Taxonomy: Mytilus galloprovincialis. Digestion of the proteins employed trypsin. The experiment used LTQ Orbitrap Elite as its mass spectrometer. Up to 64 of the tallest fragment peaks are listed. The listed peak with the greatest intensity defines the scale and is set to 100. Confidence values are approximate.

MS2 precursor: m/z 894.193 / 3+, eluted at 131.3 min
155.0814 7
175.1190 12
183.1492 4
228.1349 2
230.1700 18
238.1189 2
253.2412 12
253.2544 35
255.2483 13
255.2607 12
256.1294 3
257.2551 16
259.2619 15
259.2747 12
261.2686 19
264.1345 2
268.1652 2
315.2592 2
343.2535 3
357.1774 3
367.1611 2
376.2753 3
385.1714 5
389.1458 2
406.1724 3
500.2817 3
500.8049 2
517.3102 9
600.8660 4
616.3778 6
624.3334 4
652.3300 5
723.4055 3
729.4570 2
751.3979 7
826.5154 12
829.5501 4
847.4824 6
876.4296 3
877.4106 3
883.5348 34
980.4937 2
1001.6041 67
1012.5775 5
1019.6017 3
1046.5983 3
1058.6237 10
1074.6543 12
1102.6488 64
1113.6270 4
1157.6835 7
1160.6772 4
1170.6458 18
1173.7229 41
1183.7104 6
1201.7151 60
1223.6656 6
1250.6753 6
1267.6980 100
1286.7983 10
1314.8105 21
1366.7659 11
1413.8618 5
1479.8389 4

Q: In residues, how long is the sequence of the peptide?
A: Length: 21 residues.

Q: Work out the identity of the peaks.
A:
* 175.1190 = y1
* 517.3102 = y4
* 616.3778 = y5
* 729.4570 = y6
* 826.5154 = y7
* 883.5348 = y8
* 1012.5775 = y9
* 1113.6270 = y10
* 1170.6458 = y11
* 1267.6980 = y12
* 1366.7659 = y13
* 1479.8389 = y14
* 343.2535 = b1
* 829.5501 = b3
* 1001.6041 = b5
* 1102.6488 = b6
* 1201.7151 = b7
* 1314.8105 = b8
* 1413.8618 = b9
* 500.2817 = y4-NH3
* 1250.6753 = y12-NH3
* 1183.7104 = b7-H2O
* 315.2592 = a1
* 1074.6543 = a6
* 1173.7229 = a7
* 1286.7983 = a8
* 155.0814 = PG internal
* 238.1189 = PGT-H2O internal
* 256.1294 = PGT internal
* 268.1652 = GPI internal
* 385.1714 = PGTE internal
* 230.1700 = tag ion

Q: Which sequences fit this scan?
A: [TMT6plex]-LK[TMT6plex]EGDTVIVPGTEGPIVTQIR
Confidence: high, 99%

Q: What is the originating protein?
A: Eukaryotic translation initiation factor 5B (MGAL_10B026642, A0A8B6FWQ2), residues 716 to 736.

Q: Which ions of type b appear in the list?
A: b1, b3, b5, b6, b7, b8 and b9.

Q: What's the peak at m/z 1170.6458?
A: For m/z 1170.6458, the assignment is y11: the last 11 residues (GTEGPIVTQIR), charge 1+.